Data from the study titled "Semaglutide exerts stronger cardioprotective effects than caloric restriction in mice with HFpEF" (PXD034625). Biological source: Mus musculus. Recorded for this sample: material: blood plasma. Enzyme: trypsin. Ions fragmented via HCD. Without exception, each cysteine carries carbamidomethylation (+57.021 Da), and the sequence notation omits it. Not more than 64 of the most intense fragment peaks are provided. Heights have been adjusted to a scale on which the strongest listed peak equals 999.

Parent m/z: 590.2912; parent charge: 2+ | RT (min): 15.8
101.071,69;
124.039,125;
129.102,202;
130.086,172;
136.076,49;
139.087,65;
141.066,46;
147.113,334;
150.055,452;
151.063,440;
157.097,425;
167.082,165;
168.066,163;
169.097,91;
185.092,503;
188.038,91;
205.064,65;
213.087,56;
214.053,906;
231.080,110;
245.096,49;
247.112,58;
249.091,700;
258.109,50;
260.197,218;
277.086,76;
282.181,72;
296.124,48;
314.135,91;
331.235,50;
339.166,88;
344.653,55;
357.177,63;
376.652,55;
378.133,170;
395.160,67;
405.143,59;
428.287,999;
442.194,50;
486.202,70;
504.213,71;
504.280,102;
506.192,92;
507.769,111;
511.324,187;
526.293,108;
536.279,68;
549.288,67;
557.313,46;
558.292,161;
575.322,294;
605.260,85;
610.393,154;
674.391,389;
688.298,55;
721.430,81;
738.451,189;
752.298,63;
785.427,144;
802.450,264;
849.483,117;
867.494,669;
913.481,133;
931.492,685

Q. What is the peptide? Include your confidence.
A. TM(ox)EQVM(ox)PALK - 99%

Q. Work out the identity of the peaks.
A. 147.113 -> y1; 260.197 -> y2; 331.235 -> y3; 428.287 -> y4; 575.322 -> y5; 674.391 -> y6; 802.450 -> y7; 931.492 -> y8; 249.091 -> b2; 378.133 -> b3; 506.192 -> b4; 605.260 -> b5; 752.298 -> b6; 129.102 -> y1-H2O; 130.086 -> y1-NH3; 511.324 -> y5-CH4SO; 558.292 -> y5-NH3; 610.393 -> y6-CH4SO; 738.451 -> y7-CH4SO; 785.427 -> y7-NH3; 867.494 -> y8-CH4SO; 913.481 -> y8-H2O; 185.092 -> b2-CH4SO; 231.080 -> b2-H2O; 314.135 -> b3-CH4SO; 442.194 -> b4-CH4SO; 688.298 -> b6-CH4SO; 169.097 -> internal PA; 245.096 -> internal M(ox)P; 247.112 -> internal VM(ox); 258.109 -> internal EQ; 277.086 -> internal M(ox)E; 282.181 -> internal PAL; 339.166 -> internal EQV-H2O; 357.177 -> internal EQV; 405.143 -> internal M(ox)EQ; 504.213 -> internal M(ox)EQV; 101.071 -> Imm-Q

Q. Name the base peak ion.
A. The ion observed at m/z 428.287 is y4. It represents the last 4 residues (PALK), charge 1+.

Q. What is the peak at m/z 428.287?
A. The signal at m/z 428.287 corresponds to y4, namely the last 4 residues (PALK), charge 1+.

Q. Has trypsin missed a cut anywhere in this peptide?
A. Zero.